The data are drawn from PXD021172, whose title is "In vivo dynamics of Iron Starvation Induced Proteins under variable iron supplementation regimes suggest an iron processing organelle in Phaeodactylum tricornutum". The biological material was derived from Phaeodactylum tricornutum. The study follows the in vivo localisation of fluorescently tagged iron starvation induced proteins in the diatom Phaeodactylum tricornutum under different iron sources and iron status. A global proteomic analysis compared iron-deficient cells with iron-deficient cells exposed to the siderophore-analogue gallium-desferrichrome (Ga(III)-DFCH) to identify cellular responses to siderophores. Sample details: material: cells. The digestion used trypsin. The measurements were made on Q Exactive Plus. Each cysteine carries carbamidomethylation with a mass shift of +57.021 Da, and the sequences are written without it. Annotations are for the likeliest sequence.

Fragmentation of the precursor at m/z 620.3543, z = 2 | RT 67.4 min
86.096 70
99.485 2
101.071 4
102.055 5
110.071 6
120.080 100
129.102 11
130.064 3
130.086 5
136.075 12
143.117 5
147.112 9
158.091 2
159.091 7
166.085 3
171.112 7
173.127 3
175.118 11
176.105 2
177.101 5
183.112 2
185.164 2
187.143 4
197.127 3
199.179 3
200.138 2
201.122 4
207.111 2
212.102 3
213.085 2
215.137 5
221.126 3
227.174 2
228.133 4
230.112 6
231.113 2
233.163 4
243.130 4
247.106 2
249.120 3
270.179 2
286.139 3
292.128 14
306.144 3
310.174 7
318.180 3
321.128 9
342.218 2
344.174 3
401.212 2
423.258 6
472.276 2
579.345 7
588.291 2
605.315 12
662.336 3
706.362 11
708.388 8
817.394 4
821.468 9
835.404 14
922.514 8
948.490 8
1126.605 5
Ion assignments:
m/z 120.080: Imm-F
m/z 86.096: Imm-L/I
m/z 136.075: Imm-Y
m/z 129.102: y1-H2O
m/z 147.112: y1
m/z 821.468: y7
m/z 922.514: y8
m/z 708.388: y6
m/z 171.112: b2
m/z 579.345: y5
m/z 310.174: y2
m/z 423.258: y3
m/z 215.137: internal TL
m/z 143.117: a2
m/z 1126.605: y10
m/z 130.086: y1-NH3
m/z 102.055: Imm-E
m/z 243.130: internal LE
m/z 187.143: internal TL-CO
m/z 249.120: internal FT
m/z 221.126: internal FT-CO
m/z 197.127: internal TL-H2O
m/z 318.180: b3
m/z 306.144: internal GFT
m/z 286.139: internal EGV
m/z 231.113: internal FT-H2O
m/z 401.212: b4-H2O
m/z 270.179: internal GVL
Shortlist: {"LGFTLEGVLYK": "near certain"}
Molecular formula: C60H94N12O16
Calculated mass: 1238.6911 Da
Error: +2.4 ppm
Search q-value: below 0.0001
Measured neutral mass: 1238.694 Da
Probable second peptide in the scan: SGFLETPFWR [z=2] - y1 175.118, b3 292.128, y4 605.315, y5 706.362, y6 835.404, y7 948.490